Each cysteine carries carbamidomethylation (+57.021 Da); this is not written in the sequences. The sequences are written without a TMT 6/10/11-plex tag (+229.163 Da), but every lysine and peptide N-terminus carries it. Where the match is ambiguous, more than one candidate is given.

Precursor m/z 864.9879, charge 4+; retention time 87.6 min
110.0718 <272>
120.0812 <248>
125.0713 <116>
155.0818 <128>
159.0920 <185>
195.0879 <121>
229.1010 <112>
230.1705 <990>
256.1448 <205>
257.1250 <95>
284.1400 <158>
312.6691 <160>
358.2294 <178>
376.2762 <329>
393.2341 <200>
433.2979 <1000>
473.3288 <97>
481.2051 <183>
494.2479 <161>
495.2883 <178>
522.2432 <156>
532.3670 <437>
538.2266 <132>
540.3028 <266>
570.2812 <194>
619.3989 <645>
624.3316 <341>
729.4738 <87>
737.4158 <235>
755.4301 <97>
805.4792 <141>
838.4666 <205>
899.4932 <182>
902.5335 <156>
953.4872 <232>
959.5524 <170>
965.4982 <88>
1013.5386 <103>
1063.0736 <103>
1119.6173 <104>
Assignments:
m/z 110.0718: Imm-H
m/z 120.0812: Imm-F
m/z 155.0818: GP internal
m/z 159.0920: Imm-W
m/z 229.1010: PM internal
m/z 230.1705: tag ion
m/z 256.1448: PW-CO internal
m/z 284.1400: PW internal
m/z 312.6691: b(3)^2
m/z 358.2294: b(1)
m/z 376.2762: y(1)
m/z 433.2979: y(2)
m/z 495.2883: b(2)
m/z 532.3670: y(3)
m/z 570.2812: b(8)^2
m/z 619.3989: y(4)
m/z 624.3316: b(3)
m/z 737.4158: b(4)
m/z 805.4792: y(5)
m/z 838.4666: b(5)
m/z 899.4932: b(12)^2
m/z 902.5335: y(6)
m/z 953.4872: b(6)
m/z 959.5524: y(7)
m/z 1013.5386: b(14)^2
m/z 1063.0736: b(15)^2
m/z 1119.6173: b(16)^2
Candidate: QHEITDGEITSKPMVLFLGPWSVGK, probability 99%
Mods: only the fixed ones | Theoretical neutral mass: 3455.9095 Da | Precursor mass error: +3.7 ppm | Matched intensity: 80% | Cleavages seen: 18 of 24 | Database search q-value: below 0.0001 | Neutral mass: 3455.922 Da | Order not fixed by the main ion series: G7-E8, I9-K12, P13-M14, F17-L18

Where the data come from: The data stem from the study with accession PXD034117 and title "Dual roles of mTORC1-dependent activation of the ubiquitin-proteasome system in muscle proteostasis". Biological source: Mus musculus. Recorded for this sample: material: skeletal muscle. The peptides result from digestion with trypsin. Acquired on Q Exactive HF.